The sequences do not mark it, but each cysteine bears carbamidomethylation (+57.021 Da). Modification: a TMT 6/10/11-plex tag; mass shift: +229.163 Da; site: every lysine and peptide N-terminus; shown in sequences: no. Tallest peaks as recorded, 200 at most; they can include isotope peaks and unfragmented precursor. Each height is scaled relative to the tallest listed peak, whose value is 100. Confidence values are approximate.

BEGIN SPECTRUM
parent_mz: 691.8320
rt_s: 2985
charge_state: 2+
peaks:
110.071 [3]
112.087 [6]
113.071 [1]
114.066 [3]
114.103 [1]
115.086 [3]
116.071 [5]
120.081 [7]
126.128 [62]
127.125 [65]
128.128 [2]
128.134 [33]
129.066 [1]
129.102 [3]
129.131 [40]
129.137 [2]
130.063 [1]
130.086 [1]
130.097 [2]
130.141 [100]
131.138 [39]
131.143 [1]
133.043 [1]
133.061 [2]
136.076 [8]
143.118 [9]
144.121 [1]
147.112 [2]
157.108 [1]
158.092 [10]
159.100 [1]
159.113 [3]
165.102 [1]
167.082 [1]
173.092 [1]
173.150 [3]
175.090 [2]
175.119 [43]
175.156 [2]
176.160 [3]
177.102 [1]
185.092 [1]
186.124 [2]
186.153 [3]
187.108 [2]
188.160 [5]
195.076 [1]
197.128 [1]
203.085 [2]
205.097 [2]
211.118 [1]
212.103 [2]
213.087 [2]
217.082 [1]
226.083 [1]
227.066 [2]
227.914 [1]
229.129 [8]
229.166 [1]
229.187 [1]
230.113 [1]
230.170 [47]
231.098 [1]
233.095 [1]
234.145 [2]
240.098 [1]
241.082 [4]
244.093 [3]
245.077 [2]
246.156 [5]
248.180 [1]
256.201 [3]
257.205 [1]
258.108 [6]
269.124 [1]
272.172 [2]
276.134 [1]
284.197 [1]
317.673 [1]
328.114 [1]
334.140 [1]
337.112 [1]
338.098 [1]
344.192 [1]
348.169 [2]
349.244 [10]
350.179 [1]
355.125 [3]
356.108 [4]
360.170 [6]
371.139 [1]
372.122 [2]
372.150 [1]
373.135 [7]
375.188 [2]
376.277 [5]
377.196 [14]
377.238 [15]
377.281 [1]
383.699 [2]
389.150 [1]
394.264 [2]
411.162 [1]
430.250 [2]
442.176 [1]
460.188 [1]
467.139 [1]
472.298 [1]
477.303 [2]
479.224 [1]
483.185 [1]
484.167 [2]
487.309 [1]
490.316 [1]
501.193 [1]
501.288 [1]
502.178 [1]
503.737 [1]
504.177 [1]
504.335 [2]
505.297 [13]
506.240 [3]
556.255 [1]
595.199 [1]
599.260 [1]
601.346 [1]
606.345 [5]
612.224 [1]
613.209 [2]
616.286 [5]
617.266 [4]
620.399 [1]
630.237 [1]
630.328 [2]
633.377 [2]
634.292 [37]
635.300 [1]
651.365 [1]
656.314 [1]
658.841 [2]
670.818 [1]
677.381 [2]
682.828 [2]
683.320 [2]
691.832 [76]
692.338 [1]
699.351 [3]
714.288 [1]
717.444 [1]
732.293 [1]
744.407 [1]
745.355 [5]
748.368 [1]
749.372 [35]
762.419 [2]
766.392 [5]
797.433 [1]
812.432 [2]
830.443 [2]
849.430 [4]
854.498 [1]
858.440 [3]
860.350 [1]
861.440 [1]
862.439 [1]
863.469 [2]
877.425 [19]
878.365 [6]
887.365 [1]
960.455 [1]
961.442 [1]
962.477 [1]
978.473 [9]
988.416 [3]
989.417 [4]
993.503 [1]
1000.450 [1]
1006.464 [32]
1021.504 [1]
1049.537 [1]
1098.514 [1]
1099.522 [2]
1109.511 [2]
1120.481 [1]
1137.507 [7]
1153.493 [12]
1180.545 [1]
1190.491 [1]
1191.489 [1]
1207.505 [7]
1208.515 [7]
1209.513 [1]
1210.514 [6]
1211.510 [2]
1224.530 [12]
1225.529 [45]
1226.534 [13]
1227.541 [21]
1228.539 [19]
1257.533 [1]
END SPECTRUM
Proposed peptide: FQEDQEMAR
ID confidence: very strong
Modified residues: only the fixed ones
Calculated monoisotopic mass: 1381.6499 Da
Error: -0.3 ppm
Protein: Ribosome quality control complex subunit TCF25 (TCF25, Q9BQ70)
Protein positions: 298-306
Species: Homo sapiens
Precursor neutral mass: 1381.649 Da
Residues the ladder does not order: E3-D4
Assigned peaks: immonium R-17 112.087 | immonium F 120.081 | reporter 126.128 | reporter 127.125 | reporter 128.128 | reporter 128.134 | reporter 129.131 | reporter 129.137 | reporter 130.141 | reporter 131.138 | reporter 131.143 | y1-18 157.108 | y1-17 158.092 | int. MA-28 175.090 | y1 175.119 | int. MA 203.085 | int. ED-28 217.082 | int. ED-18 227.066 | y2-17 229.129 | int. QE-28 230.113 | tag ion 230.170 | int. QE-18 240.098 | int. DQ 244.093 | int. ED 245.077 | y2 246.156 | int. QE 258.108 | a1 349.244 | int. QED-18 355.125 | y3-17 360.170 | int. QEM-18 371.139 | int. QED 373.135 | y3 377.196 | b1 377.238 | int. QEM 389.150 | int. QEMA 460.188 | a2 477.303 | int. QEDQ 501.193 | int. EDQE 502.178 | int. DQEM 504.177 | b2 505.297 | y4 506.240 | a3 606.345 | y5-18 616.286 | y5-17 617.266 | y5 634.292 | y5 M+1 635.300 | parent-18^2 682.828 | parent-17^2 683.320 | parent^2 691.832 | parent^2 M+1 692.338 | y6-17 732.293 | b4 749.372 | a5 849.430 | y7-18 860.350 | b5 877.425 | y7 878.365 | a6 978.473 | y8-18 988.416 | b6 1006.464 | a7 1109.511 | b7-17 1120.481 | b7 1137.507

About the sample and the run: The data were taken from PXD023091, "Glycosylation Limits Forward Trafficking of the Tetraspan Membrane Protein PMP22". Biological source: Homo sapiens. Conditions of this sample: strain: HEK293; material: cell lysate; treatment: anti-myc co-immunoprecipitation (PMP22 bait); extract: anti-myc immunoprecipitate; method: TMT 6-plex, MudPIT LC-MS/MS. The sample was digested using trypsin. The spectra were recorded with HCD fragmentation.